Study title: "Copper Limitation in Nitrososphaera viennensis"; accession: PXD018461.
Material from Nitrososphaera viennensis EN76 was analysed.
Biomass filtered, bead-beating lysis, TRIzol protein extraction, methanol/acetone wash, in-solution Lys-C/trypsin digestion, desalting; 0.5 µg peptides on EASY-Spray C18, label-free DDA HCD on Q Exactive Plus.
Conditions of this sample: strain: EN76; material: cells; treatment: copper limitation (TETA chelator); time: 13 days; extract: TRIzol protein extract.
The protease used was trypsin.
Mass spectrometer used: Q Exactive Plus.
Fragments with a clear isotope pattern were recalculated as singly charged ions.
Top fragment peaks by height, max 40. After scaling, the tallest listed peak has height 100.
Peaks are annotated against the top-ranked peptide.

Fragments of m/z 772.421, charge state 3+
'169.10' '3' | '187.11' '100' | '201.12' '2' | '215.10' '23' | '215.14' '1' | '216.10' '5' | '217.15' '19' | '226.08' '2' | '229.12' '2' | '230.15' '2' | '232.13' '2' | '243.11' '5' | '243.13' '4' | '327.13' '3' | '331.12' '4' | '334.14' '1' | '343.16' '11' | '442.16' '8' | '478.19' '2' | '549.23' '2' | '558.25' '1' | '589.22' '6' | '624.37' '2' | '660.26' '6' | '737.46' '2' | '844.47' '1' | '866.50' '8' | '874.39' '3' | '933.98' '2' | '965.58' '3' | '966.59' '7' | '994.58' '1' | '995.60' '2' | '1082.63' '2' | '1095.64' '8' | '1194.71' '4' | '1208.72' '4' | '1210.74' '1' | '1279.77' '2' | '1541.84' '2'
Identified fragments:
a2	187.11
internal EV-CO	201.12
b2	215.10
internal LT	215.14
internal NT	216.10
y2	217.15
internal EV	229.12
internal TK	230.15
internal QN	243.11
internal EL	243.13
internal NTD	331.12
internal DFA	334.14
b3	343.16
internal NTDF	478.19
b5	558.25
internal PVKVAE	624.37
y10	1082.63
y11	1210.74
Likeliest peptide: DVQNTDFALTKPVKVAELEVV (confidence 0.90)
Molecular formula: C104H171N25O34
Matched intensity: 70%
Backbone bonds with an ion: 6 of 20
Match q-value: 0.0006
Source protein: Uncharacterized protein (NVIE_003100, A0A060HCP5)
Protein positions: 166-186
Measured neutral mass: 2314.241 Da
Stretches of unproven order: D1-V2, N4-T5, D6-T10, P12-E19